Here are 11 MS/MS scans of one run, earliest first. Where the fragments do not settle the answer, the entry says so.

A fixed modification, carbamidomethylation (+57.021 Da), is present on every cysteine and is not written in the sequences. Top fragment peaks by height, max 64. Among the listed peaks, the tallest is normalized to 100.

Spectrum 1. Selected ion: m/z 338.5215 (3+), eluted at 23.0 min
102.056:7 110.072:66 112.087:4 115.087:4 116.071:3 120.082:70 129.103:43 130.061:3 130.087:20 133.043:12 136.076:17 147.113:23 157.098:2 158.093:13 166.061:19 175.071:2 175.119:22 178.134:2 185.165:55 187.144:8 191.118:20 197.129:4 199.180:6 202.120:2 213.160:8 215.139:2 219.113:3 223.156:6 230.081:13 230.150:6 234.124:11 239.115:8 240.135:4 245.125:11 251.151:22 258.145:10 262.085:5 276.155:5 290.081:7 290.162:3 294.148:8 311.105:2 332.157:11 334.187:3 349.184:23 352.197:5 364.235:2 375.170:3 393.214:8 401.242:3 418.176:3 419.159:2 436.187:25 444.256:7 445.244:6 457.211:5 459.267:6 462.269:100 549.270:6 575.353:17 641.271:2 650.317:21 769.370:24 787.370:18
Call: LIHTICEK (prob. 0.99)
Peak annotations: {"102.056": "immonium E", "110.072": "immonium H", "129.103": "y1-H2O+", "130.087": "y1-NH3+", "133.043": "immonium C(cam)", "147.113": "y1+", "199.180": "a2+", "258.145": "y2-H2O+", "276.155": "y2+", "334.187": "internal IHT-H2O", "352.197": "internal IHT", "364.235": "b3+", "375.170": "internal TIC", "418.176": "y3-H2O+", "419.159": "y3-NH3+", "436.187": "y3+", "549.270": "y4+", "650.317": "y5+", "769.370": "y6-H2O+", "787.370": "y6+"}

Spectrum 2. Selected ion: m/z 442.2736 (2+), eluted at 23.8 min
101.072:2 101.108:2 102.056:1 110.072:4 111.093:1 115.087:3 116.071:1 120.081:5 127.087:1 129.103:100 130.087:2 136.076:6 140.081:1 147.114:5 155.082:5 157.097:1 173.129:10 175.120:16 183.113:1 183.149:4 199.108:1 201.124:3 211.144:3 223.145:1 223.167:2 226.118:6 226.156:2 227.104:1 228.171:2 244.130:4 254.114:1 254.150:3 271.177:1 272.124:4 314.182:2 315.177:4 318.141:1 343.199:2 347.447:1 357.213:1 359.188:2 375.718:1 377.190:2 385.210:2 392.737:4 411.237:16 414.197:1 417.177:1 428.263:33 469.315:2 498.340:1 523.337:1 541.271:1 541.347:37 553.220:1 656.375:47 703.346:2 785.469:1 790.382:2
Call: VKDLPGVR (prob. 0.80)
Peak annotations: {"101.108": "immonium K", "127.087": "internal PG-CO", "129.103": "internal GV-CO", "155.082": "internal PG", "157.097": "internal GV", "175.120": "y1+", "211.144": "b2-NH3+", "228.171": "b2+", "244.130": "internal KD", "254.150": "internal PGV", "271.177": "y5++", "314.182": "y3-NH3+", "343.199": "b3+", "357.213": "internal KDL", "392.737": "y7++", "411.237": "y4-NH3+", "428.263": "y4+", "541.347": "y5+", "656.375": "y6+"}

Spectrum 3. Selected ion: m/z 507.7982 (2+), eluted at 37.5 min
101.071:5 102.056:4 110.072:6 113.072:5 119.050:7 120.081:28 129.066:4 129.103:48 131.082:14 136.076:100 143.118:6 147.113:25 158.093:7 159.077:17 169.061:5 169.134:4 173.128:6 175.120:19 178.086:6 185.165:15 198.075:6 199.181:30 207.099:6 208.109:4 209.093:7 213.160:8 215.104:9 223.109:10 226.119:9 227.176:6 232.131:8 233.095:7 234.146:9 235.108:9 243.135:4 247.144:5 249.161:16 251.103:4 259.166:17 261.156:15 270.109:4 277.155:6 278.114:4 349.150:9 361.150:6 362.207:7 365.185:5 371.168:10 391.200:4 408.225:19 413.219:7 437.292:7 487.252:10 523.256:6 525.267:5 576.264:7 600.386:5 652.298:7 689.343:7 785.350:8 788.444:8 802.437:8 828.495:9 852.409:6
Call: VLIIENADK (prob. 0.80)
Peak annotations: {"102.056": "immonium E", "129.103": "y1-H2O+", "147.113": "y1+", "185.165": "a2+", "213.160": "b2+", "576.264": "y5+", "689.343": "y6+", "802.437": "y7+"}

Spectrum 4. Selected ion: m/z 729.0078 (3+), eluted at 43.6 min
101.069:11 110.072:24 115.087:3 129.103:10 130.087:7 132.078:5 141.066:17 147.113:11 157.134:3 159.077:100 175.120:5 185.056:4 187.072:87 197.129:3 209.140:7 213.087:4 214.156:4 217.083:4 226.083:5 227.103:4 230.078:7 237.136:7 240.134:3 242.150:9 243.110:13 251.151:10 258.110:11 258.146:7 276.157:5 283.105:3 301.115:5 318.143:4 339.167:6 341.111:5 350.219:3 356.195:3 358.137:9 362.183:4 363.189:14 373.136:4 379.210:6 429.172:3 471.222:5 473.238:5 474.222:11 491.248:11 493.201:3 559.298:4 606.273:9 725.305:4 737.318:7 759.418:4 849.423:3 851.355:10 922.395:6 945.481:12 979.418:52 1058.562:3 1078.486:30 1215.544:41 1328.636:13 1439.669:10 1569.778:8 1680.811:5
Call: no reliable match
A peptide near this m/z would explain some peaks: DAADNQLQLHVGANMDQSEK/3 at m/z 728.67, with y1+ 147.113, b2+ 187.072, b3+ 258.110, y2+ 276.157, y3+ 363.189, b4+ 373.136, y4+ 491.248, y5+ 606.273, y6+ 737.318, y7+ 851.355, y8+ 922.395, y9+ 979.418, y10+ 1078.486, y11+ 1215.544, y14+ 1569.778

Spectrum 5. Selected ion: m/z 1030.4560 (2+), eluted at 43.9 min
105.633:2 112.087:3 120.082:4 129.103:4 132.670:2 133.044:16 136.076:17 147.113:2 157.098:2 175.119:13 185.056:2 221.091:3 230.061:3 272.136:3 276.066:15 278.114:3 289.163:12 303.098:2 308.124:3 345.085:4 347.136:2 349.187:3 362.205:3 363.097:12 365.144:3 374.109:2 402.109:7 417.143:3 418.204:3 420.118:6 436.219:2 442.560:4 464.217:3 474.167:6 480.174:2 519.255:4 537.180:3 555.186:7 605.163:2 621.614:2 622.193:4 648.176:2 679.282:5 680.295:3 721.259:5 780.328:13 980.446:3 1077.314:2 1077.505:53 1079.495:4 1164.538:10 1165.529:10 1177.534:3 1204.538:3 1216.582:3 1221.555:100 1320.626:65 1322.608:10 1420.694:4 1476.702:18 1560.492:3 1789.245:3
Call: not identified

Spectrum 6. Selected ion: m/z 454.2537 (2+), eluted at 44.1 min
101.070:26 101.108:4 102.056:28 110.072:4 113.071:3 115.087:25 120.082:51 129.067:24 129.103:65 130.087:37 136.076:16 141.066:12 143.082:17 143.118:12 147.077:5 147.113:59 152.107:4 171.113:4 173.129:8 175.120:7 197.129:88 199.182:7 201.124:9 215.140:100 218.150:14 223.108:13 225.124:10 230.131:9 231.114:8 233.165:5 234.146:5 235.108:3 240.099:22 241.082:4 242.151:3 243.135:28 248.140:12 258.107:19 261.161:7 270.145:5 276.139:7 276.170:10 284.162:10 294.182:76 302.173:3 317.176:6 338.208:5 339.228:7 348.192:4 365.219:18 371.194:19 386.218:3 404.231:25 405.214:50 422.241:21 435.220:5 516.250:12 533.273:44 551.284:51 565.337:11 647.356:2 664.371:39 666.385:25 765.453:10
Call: none found
A peptide near this m/z would explain some peaks: AAVTSLFAK/2 at m/z 454.27, with b2+ 143.082, y1+ 147.113, y2+ 218.150, b3+ 242.151, y3+ 365.219, y5+ 565.337, y6+ 666.385, y7+ 765.453

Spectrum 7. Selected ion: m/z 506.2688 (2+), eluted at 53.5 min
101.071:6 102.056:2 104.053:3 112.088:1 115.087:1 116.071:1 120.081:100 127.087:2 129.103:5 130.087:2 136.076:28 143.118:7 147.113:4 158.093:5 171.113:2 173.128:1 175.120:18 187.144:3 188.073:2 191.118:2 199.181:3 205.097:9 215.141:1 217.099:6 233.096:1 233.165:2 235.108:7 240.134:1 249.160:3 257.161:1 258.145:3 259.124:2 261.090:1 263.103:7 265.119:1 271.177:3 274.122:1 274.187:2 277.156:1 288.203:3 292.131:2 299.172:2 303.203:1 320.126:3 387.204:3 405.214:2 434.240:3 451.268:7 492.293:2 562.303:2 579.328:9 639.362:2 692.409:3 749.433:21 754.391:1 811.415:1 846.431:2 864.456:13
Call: AVSFGDFIR (prob. 0.55)
Peak annotations: {"112.088": "immonium R-NH3", "120.081": "immonium F", "143.118": "a2+", "158.093": "y1-NH3+", "171.113": "b2+", "175.120": "y1+", "205.097": "internal FG", "217.099": "internal SF-H2O", "235.108": "internal SF", "240.134": "b3-H2O+", "258.145": "b3+", "263.103": "internal DF", "271.177": "y2-NH3+", "288.203": "y2+", "292.131": "internal SFG", "320.126": "internal FGD", "387.204": "b4-H2O+", "405.214": "b4+", "754.391": "y6+"}

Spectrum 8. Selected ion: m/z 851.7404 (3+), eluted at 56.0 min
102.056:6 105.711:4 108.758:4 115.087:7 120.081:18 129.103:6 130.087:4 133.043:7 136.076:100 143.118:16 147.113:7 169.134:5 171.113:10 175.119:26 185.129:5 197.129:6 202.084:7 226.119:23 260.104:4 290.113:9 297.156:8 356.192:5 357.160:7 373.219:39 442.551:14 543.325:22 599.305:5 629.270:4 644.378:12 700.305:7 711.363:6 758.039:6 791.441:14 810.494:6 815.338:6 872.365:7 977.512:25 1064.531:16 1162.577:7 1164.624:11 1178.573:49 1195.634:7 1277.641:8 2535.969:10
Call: AVPQACTAADGYAVNSGEFTGLPTR (prob. 0.90)
Peak annotations: {"102.056": "immonium E", "120.081": "immonium F", "133.043": "immonium C(cam)", "136.076": "immonium Y", "143.118": "a2+", "169.134": "internal VP-CO", "171.113": "b2+", "175.119": "y1+", "197.129": "internal VP", "202.084": "internal NS", "226.119": "internal PQ", "297.156": "internal PQA", "356.192": "y3-NH3+", "373.219": "y3+", "543.325": "y5+", "629.270": "internal PQACTA", "644.378": "y6+", "791.441": "y7+", "977.512": "y9+", "1064.531": "y10+", "1178.573": "y11+", "1277.641": "y12+"}

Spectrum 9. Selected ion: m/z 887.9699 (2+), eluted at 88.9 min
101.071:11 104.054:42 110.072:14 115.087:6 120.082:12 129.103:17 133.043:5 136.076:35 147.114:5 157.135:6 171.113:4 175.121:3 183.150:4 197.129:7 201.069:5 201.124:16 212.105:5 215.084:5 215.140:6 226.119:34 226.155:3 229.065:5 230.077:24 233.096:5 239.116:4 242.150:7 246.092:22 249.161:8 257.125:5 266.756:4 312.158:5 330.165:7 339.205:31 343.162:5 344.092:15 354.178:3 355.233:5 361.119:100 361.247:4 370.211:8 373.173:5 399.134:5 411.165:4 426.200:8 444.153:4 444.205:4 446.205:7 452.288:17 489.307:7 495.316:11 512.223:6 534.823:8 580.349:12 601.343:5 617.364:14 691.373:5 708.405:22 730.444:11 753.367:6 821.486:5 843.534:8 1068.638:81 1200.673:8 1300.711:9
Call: unknown
A peptide near this m/z would explain some peaks: MNDITMPQLLQQITK/2 at m/z 887.47, with y1+ 147.114, b2+ 246.092, b3+ 361.119, y3+ 361.247, y5+ 617.364, y6+ 730.444, y7+ 843.534, y9+ 1068.638

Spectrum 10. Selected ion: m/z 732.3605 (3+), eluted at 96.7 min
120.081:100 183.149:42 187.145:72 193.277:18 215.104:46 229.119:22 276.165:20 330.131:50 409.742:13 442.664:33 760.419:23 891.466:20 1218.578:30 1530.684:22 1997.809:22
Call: IDVDFIPLDM[Oxidation]EMEELLTR (prob. 0.55)
Peak annotations: {"120.081": "immonium F", "229.119": "b2+", "276.165": "y2+", "330.131": "internal DVD", "760.419": "y6+", "891.466": "y7+"}

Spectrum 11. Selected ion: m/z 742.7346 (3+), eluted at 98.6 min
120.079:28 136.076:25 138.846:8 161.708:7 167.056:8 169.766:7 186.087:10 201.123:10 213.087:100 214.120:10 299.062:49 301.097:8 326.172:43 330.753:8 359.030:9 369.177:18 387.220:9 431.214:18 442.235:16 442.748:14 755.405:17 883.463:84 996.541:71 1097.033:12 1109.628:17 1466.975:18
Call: VRQELEQLIANMSAVLPDLS (prob. 0.90)
Peak annotations: {"120.079": "b2-NH3++", "186.087": "internal AN", "201.123": "y2-H2O+", "213.087": "internal PD", "326.172": "internal LPD", "431.214": "y4+", "442.235": "b7++", "755.405": "b6+", "883.463": "b7+", "996.541": "b8+", "1109.628": "b9+"}

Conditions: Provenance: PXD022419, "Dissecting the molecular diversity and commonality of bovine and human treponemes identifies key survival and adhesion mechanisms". Conditions of this sample: organism: Treponema sp. T19; material: cell pellet. Protease for the digest: trypsin. Mass spectrometer: Q Exactive.